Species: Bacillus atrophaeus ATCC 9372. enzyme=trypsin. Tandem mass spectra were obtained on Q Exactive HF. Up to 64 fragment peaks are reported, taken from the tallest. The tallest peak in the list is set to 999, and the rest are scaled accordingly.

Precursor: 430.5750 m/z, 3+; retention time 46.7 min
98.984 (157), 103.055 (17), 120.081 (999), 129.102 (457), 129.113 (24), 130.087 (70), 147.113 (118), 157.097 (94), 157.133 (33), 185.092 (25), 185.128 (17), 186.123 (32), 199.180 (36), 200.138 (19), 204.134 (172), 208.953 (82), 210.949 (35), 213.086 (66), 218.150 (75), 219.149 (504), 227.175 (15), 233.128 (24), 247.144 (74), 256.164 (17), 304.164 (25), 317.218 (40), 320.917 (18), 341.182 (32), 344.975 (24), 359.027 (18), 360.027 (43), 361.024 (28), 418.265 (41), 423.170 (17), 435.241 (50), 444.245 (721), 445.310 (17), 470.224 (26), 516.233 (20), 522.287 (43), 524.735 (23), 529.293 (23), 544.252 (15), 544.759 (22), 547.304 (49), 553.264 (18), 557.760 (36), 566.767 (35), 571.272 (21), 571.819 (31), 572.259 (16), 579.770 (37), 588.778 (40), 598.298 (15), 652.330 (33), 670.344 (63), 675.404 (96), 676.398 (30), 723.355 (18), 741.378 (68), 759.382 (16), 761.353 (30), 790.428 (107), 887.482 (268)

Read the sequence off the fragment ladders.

The uncharged mass of the precursor at m/z 430.5750 (3+) is 1288.703 Da.

y-ion ladder, read starting at the C-terminus, from H2O plus a proton (19.018):
y1 147.113: +128.095 = K
y2 218.150: +71.037 = A
y3 317.218: +99.068 = V
y4 418.265: +101.047 = T
y5 547.304: +129.039 = E
y6 675.404: +128.100 = K
y7 790.428: +115.024 = D
y8 887.482: +97.054 = P
End of the y ladder to MH+: 402.23 = a gap, left open

The b series is read from the N-terminus and starts from a proton (1.007):
b2 247.144: +246.137 = possibly F + V
b3 304.164: +57.020 = G

Between the cleavages of b 304.164 and y 887.482, by the precursor mass: 99.07 = V

These steps get as far as {246.137}GVPDKETVAK, leaving the gaps open.

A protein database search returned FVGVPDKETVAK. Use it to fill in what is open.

The gap of 246.137 is FV, calculated 246.137.
Its calculated mass is 1288.703 Da, and the precursor gives 1288.703.

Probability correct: 99%
Fragment annotation: immonium F (120.08), y8^2 (444.25), a2 (219.15), y1-H2O (129.10), y8 (887.48), y1 (147.11), y7 (790.43), y6 (675.40), VG internal (157.10), y2 (218.15), b2 (247.14), y1-NH3 (130.09), PD internal (213.09), PDKETV internal (670.34), y8-H2O^2 (435.24), y5 (547.30), y10^2 (522.29), y4 (418.27), y3 (317.22), PDK internal (341.18), y11^2 (571.82), PDKE internal (470.22), b3 (304.16), PD-CO internal (185.09), y5-H2O (529.29), PDKET internal (571.27), y2-H2O (200.14), VGV internal (256.16)